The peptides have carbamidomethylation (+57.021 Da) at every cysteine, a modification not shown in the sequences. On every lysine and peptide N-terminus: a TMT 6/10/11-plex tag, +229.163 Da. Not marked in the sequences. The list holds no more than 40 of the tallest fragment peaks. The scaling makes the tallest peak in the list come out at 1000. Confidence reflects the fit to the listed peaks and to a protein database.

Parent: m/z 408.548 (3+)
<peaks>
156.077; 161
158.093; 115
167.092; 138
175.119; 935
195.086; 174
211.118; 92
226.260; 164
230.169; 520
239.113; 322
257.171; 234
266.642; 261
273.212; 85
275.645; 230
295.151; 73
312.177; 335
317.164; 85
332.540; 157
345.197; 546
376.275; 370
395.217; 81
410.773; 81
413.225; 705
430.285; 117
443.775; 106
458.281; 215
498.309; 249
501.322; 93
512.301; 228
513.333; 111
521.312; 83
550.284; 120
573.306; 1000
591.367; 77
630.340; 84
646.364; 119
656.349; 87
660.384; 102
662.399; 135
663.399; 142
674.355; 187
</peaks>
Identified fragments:
ion	m/z
y1-NH3	158.093
y1	175.119
int TH-CO	211.118
tag ion	230.169
int TH	239.113
y4-H2O++	266.642
y4++	275.645
y2-NH3	295.151
y2	312.177
y5-H2O++	317.164
b1	345.197
y3-H2O	395.217
y3	413.225
a2	430.285
b2	458.281
y4	550.284
b3	573.306
a4	646.364
b4-H2O	656.349
b4	674.355
Plausible peptides:
#1 DIDTHTHR - 99%
Elemental formula: C48[13C]4H83N16[15N]O17; Calculated mass: 1222.6257 Da; Intensity explained: 67%; Cleavages seen: 7 of 7; Protein: ATP-dependent RNA helicase DDX42 (DDX42, Q86XP3); Position in protein: 578-585; Taxon: Homo sapiens; Order taken from the database: none

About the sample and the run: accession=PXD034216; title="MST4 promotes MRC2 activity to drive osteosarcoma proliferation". Sample species: Homo sapiens. Recorded for this sample: strain: SaOS-2; material: osteosarcoma cells; tmt mix: MST4 overexpression and empty vector control, three replicates each. Protease used: trypsin. The peptide ions were fragmented by HCD; the mass spectrometer was Orbitrap Fusion.